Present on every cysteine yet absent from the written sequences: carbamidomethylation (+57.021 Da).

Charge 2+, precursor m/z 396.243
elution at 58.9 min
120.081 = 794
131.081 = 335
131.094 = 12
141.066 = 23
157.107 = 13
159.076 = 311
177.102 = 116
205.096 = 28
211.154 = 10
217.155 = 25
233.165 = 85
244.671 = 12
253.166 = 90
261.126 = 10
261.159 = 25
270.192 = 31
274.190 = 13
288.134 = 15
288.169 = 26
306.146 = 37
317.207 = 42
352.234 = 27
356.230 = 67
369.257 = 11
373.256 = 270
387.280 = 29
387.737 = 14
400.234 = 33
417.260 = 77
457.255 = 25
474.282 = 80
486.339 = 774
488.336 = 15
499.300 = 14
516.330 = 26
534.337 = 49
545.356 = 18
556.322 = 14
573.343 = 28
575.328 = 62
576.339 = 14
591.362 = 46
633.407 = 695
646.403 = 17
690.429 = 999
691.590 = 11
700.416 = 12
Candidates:
* TGFIRVV (98%)
Chemical formula: C37H62N10O9
Calculated monoisotopic mass: 790.4701 Da
Organism: Homo sapiens
Observed mass: 790.471 Da
Cleavage: one end was not made by the enzyme
Fragment annotation:
ion	m/z
y_6	690.429
imm. F	120.081
y_4	486.339
y_5	633.407
a_2	131.081
b_2	159.076
y_3	373.256
int GF-CO	177.102
int FI-CO	233.165
int GFIR	474.282
int FIR	417.260
y_3-NH3	356.230
b_5	575.328
y_5^2	317.207
b_3	306.146
int IR	270.192
int GF	205.096
b_5^2	288.169
int FIRV	516.330
y_2	217.155
int FI	261.159
b_2-H2O	141.066
b_3-H2O	288.134

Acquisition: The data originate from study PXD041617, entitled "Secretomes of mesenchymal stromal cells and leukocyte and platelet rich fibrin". Derived from Homo sapiens. Conditions of this sample: material: L-PRF conditioned medium; extract: conditioned medium, 3 kDa ultrafiltration. The protein sample was treated with trypsin for digestion. Instrument used: LTQ Orbitrap Elite. Fragmentation used: HCD.